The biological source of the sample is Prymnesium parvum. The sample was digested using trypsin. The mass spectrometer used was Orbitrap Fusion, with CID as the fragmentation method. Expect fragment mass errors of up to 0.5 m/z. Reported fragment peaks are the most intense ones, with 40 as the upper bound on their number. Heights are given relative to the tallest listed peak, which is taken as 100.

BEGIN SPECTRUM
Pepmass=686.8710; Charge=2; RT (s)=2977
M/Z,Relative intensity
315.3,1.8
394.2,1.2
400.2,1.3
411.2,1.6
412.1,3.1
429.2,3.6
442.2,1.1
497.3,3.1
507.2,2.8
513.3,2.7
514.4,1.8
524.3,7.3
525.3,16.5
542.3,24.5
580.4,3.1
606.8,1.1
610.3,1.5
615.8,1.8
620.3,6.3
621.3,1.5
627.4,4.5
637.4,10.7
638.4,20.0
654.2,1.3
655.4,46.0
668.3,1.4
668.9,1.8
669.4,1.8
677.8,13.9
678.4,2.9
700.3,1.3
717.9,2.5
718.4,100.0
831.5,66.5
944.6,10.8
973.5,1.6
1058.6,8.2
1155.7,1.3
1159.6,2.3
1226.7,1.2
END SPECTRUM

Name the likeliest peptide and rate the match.
1. AAATNIIPSSTGAAK [99%]

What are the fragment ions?
| m/z | ion |
|---|---|
| 412.1 | b5-NH3 |
| 524.3 | b6-H2O |
| 525.3 | b6-NH3 |
| 542.3 | b6 |
| 580.4 | y12^2 |
| 627.4 | a7 |
| 637.4 | b7-H2O |
| 638.4 | b7-NH3 |
| 655.4 | b7 |
| 677.8 | prec-H2O^2 |
| 718.4 | y8 |
| 831.5 | y9 |
| 944.6 | y10 |
| 1058.6 | y11 |
| 1159.6 | y12 |
| 1226.7 | b14 |

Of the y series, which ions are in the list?
y8, y9, y10, y11 and y12.

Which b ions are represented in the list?
b6, b7 and b14.

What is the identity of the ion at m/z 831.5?
The m/z 831.5 peak is y9, meaning the last 9 residues (IPSSTGAAK), charge 1+.